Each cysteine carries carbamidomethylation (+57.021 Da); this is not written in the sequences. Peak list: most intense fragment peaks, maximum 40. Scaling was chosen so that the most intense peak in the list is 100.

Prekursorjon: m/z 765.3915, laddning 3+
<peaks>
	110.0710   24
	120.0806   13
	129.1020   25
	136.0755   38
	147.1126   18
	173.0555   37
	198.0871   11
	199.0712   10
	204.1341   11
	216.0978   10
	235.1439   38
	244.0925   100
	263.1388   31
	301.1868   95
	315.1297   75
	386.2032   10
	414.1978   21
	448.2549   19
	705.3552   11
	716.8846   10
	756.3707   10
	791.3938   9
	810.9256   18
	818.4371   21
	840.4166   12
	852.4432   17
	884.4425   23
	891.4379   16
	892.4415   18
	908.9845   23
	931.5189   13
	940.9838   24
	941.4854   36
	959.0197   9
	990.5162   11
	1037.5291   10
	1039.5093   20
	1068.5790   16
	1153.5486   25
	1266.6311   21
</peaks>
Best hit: DGAAVIM(+15.99)STHNIHLLEQFPGK
ID confidence: secure, 99%
PTMs: oxidation on M7
Formula: C101H160N28O31S
Error: +0.1 ppm
Matched intensity: 71%
Bonds covered: 15 of 20
Measured neutral mass: 2293.153 Da
What each peak is:
110.0710: immonium H
120.0806: immonium F
129.1020: y1-H2O
147.1126: y1
173.0555: b2
204.1341: y2
216.0978: a3
244.0925: b3
301.1868: y3
315.1297: b4
386.2032: a5
414.1978: b5
448.2549: y4
705.3552: y6
716.8846: y12^2
810.9256: y14^2
818.4371: y7
852.4432: y15-CH4SO^2
884.4425: y15^2
908.9845: y16-CH4SO^2
931.5189: y8
940.9838: y16^2
941.4854: y16^2 iso1
990.5162: y17^2
1068.5790: y9

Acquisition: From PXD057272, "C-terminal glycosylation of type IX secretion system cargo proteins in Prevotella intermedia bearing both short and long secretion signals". The analysed material came from Prevotella intermedia ATCC 25611 = DSM 20706. Conditions of this sample: strain: ATCC 25611; medium: brain-heart infusion and tryptic soy broth with hemin, vitamin K and cysteine; time: 24 h growth. Proteolytic enzyme: trypsin. Mass spectrometer: Orbitrap Fusion Lumos.